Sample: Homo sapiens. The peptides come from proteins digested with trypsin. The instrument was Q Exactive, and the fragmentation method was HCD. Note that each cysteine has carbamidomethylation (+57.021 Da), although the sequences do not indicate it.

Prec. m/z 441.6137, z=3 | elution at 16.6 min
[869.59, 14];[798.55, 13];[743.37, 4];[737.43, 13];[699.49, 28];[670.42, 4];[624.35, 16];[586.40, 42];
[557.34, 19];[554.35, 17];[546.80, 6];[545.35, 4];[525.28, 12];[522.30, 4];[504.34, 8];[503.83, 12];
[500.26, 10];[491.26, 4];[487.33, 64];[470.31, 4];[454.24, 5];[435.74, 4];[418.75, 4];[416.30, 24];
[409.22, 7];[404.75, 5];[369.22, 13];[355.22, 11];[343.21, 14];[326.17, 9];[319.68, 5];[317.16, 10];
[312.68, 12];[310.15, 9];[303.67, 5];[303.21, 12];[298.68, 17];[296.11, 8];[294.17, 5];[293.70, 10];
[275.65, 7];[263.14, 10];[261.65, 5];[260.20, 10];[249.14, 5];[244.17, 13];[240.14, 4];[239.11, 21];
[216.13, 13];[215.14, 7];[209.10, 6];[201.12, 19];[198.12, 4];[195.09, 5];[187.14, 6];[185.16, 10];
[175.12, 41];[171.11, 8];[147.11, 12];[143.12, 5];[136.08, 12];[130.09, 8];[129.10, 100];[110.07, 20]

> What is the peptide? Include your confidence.
SKTHAVLVALKR
Match confidence: confident, 99%

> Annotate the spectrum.
110.07 = immonium H | 143.12 = AV-CO internal | 171.11 = AV internal | 175.12 = y1 | 198.12 = b2-H2O | 209.10 = HA internal | 216.13 = b2 | 239.11 = TH internal | 244.17 = y4^2 | 263.14 = b5^2 | 293.70 = y5^2 | 303.21 = y2 | 303.67 = b6-H2O^2 | 310.15 = THA internal | 312.68 = b6^2 | 369.22 = b7^2 | 409.22 = THAV internal | 416.30 = y3 | 418.75 = b8^2 | 454.24 = b4 | 470.31 = y4-NH3 | 487.33 = y4 | 503.83 = y9^2 | 525.28 = b5 | 545.35 = y10-H2O^2 | 554.35 = y10^2 | 586.40 = y5 | 624.35 = b6 | 699.49 = y6 | 737.43 = b7 | 798.55 = y7 | 869.59 = y8

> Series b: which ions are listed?
b2, b4, b5, b6, b7 and b8.

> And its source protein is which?
Proteasome subunit alpha type-1 (PSMA1, P25786), residues 40 to 51.

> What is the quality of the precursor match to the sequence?
We calculate m/z 441.6137, so the error is -0.1 ppm.

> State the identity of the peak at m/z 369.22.
For m/z 369.22, the assignment is b7^2: the first 7 residues (SKTHAVL), charge 2+.